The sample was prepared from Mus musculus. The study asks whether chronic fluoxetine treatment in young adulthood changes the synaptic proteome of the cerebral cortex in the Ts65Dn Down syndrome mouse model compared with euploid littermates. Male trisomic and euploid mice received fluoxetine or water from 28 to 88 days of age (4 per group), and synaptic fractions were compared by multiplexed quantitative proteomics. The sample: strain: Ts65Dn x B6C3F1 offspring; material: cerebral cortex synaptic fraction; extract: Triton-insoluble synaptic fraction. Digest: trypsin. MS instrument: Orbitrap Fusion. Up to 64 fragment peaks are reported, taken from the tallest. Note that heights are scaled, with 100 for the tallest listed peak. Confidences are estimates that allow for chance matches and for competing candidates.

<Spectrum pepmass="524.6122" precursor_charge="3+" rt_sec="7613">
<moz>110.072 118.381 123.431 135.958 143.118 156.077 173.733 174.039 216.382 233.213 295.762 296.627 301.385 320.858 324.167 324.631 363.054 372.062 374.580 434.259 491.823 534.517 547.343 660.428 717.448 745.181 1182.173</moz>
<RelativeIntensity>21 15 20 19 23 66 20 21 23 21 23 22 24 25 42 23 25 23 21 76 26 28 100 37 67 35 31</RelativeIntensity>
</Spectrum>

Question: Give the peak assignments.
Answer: 110.072 [Imm-H], 156.077 [y1], 324.167 [y3], 434.259 [b1], 547.343 [b2], 660.428 [b3], 717.448 [b4]

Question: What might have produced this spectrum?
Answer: (+304.21)-ELLGLEDSSPAH
Posterior probability: 0.99

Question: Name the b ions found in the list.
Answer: b1, b2, b3 and b4.

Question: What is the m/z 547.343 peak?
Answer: The peak at m/z 547.343 belongs to b2, i.e. the first 2 residues (EL), charge 1+.